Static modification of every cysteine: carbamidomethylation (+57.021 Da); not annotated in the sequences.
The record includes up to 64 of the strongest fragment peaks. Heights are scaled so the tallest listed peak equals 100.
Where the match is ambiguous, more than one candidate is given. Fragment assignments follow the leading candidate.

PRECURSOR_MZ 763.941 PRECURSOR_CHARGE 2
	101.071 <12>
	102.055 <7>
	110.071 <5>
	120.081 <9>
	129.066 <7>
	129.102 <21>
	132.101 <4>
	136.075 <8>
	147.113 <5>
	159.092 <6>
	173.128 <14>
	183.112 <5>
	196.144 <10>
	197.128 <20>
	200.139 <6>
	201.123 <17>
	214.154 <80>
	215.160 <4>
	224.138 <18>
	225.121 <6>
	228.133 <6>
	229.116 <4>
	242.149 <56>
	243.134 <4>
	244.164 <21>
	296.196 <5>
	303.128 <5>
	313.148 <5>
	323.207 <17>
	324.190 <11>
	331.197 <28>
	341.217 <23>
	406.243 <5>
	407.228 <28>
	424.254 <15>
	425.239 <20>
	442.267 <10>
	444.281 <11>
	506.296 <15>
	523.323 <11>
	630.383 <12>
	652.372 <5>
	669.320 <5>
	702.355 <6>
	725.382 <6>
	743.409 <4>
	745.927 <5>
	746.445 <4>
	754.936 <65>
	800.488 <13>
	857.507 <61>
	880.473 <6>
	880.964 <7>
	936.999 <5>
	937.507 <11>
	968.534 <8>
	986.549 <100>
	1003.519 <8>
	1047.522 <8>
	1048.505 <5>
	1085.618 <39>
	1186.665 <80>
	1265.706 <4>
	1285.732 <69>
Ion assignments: 101.071 is a1; 102.055 is imm. E; 129.102 is y1-18; 147.113 is y1; 173.128 is int VT-28; 183.112 is int VT-18; 201.123 is int VT; 214.154 is a2; 215.160 is a2 isotope; 224.138 is b2-18; 225.121 is b2-17; 228.133 is int GGL; 229.116 is int VE; 242.149 is b2; 244.164 is y2; 323.207 is b3-18; 324.190 is b3-17; 331.197 is y3; 341.217 is b3; 424.254 is b4-18; 425.239 is b4-17; 442.267 is b4; 444.281 is y4; 523.323 is b5-18; 630.383 is y6; 754.936 is precursor-18(2+); 800.488 is y8; 857.507 is y9; 880.473 is b9-17; 968.534 is y10-18; 986.549 is y10; 1085.618 is y11; 1186.665 is y12; 1265.706 is b13-18; 1285.732 is y13
Candidate: QIVTVEGGLSVISPK 99%
Modified residues: none
Intensity explained: 80%
Cleavages seen: 11 of 14
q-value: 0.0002
Measured neutral mass: 1525.867 Da
Order not shown by the fragments: Q1-I2, G8-L9, S10-V11

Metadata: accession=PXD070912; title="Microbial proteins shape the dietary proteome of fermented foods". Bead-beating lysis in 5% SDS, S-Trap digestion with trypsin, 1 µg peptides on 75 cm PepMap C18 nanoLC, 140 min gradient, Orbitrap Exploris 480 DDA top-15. The sample: material: tempeh; extract: SDS lysate, S-Trap tryptic peptides. Digestion was done with trypsin. Instrument: Orbitrap Exploris 480; fragmentation: HCD.